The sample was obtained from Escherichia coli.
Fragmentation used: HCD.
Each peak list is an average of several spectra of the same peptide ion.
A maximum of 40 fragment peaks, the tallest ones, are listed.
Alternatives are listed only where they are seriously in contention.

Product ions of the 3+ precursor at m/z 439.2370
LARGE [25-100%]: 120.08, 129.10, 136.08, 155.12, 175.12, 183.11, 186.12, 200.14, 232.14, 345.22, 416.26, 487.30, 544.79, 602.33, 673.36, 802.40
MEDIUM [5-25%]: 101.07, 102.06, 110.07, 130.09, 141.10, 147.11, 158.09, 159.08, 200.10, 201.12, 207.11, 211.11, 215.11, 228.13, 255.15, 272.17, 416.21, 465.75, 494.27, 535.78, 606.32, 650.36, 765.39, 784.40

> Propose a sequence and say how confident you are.
NLTGKEADAALGR
Chance of being right: 0.99
Lower-ranked matches: -

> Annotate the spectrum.
- 175.12: y1
- 232.14: y2
- 345.22: y3
- 416.26: y4
- 487.30: y5
- 602.33: y6
- 673.36: y7
- 802.40: y8
- 465.75: y9 2+
- 494.27: y10 2+
- 544.79: y11 2+
- 228.13: b2
- 158.09: y1-NH3
- 215.11: y2-NH3
- 784.40: y8-H2O
- 535.78: y11-H2O 2+
- 211.11: b2-NH3
- 200.14: a2
- 159.08: TG internal
- 186.12: GK internal
- 416.21: TGKE internal
- 102.06: imm. E

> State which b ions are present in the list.
b2.

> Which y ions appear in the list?
y1, y2, y3, y4, y5, y6, y7, y8, y9, y10 and y11.

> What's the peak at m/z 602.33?
Ion y6 is the peak at m/z 602.33: the last 6 residues (DAALGR), charge 1+.

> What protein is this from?
Serine hydroxymethyltransferase (glyA, P0A825), residues 327 to 339.